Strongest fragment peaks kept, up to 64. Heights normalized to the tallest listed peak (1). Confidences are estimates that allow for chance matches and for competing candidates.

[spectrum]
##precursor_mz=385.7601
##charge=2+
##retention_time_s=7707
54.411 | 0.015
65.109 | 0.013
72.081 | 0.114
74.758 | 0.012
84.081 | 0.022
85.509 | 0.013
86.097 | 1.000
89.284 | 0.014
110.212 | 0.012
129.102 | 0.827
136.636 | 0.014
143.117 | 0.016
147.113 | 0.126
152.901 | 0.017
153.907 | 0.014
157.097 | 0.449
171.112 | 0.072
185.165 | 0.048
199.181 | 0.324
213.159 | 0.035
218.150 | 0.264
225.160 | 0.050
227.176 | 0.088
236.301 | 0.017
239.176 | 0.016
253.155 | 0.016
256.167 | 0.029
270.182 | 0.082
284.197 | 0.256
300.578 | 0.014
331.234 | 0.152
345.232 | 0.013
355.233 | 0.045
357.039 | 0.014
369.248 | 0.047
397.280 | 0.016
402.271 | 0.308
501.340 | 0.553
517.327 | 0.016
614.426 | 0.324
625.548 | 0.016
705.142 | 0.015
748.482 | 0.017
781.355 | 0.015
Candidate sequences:
#1 (+43.01)-LLVALAK 85%
Formula: C36H67N9O9; Calculated monoisotopic mass: 769.5062 Da; Backbone bonds with an ion: 6 of 6; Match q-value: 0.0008; Order not shown by the fragments: none
Fragment matches:
* 72.08 = immonium V
* 84.08 = immonium K-NH3
* 86.10 = immonium L/I
* 129.10 = a(1)+
* 143.12 = internal-VA-CO
* 147.11 = y(1)+
* 157.10 = b(1)+
* 171.11 = internal-VA
* 185.17 = internal-LV-CO
* 213.16 = internal-LV
* 218.15 = y(2)+
* 256.17 = internal-ALA
* 270.18 = b(2)+
* 284.20 = internal-LVA
* 331.23 = y(3)+
* 355.23 = internal-VALA
* 369.25 = b(3)+
* 397.28 = internal-LVAL
* 402.27 = y(4)+
* 501.34 = y(5)+
* 614.43 = y(6)+

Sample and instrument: The sample under study is from Rattus norvegicus. Protease used: trypsin. The instrument used was Q Exactive.